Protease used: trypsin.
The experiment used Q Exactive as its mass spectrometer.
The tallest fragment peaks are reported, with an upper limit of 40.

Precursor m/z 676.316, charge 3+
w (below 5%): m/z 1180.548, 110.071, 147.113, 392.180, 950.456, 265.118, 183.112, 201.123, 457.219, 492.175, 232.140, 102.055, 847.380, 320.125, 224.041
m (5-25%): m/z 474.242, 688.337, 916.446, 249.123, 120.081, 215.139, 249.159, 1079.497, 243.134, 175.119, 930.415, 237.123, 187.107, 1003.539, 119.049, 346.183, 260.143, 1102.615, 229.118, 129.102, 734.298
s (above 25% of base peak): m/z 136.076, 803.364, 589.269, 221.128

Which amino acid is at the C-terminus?
Residue: arginine (R).

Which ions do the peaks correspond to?
175.119	y1
232.140	y2
346.183	y3
474.242	y4
589.269	y5
688.337	y6
803.364	y7
916.446	y8
1180.548	y10
243.134	b2
734.298	b7
847.380	b8
457.219	y4-NH3
930.415	b9-H2O
215.139	a2
201.123	DI-CO internal
229.118	DI internal
237.123	TY-CO internal
265.118	TY internal
320.125	DGF internal
392.180	YLD internal
102.055	imm E
120.081	imm F
136.076	imm Y

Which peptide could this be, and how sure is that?
LEGDGFDITYLDVDQNGR, probability 0.99